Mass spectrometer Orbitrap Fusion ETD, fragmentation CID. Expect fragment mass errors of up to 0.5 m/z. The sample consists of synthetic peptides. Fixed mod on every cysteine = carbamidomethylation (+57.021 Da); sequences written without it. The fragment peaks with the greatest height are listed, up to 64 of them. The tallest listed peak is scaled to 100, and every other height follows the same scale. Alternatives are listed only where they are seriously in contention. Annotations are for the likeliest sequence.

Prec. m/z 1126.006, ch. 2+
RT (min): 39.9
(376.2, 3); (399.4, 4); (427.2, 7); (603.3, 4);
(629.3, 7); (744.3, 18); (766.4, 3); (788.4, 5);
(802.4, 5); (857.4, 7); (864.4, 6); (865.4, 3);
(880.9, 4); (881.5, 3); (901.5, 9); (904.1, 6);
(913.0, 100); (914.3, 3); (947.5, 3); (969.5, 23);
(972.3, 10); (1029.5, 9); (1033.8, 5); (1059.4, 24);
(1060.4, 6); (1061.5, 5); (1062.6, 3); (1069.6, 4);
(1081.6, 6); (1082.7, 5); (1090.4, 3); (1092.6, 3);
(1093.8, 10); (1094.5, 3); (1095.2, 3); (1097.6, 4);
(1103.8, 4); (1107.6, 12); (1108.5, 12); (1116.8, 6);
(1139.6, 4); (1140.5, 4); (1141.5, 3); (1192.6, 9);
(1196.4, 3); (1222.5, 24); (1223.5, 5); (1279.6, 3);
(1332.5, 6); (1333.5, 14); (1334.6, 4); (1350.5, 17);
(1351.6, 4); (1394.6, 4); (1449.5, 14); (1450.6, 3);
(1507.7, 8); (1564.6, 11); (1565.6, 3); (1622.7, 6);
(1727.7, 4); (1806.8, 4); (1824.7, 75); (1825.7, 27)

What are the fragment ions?
y15^2+ 913.0
y15 1824.7
y15 M+1 1825.7
y10 1222.5
y9 1059.4
y16^2+ 969.5
y6 744.3
y11 1350.5
y12 1449.5
y11-17 1333.5
y13 1564.6
y8 972.3
b10 1192.6
b9 1029.5
b8 901.5
b13 1507.7
y7 857.4
y5 629.3
b4 427.2
y11-18 1332.5
y14^2+ 864.4
b14 1622.7
y9 M+1 1060.4
y10 M+1 1223.5
b7 802.4
y17^2+ 1033.8
y11 M+1 1351.6
y11-17 M+1 1334.6
a4 399.4
b12 1394.6
y14 1727.7
y18^2+ 1069.6
y15-18 1806.8
b11 1279.6
y12 M+1 1450.6
y13 M+1 1565.6

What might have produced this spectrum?
LAEIPYDVQYSDIDYM[Oxidation]DGK
Confidence in the match: 0.99

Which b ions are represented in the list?
b4, b7, b8, b9, b10, b11, b12, b13 and b14.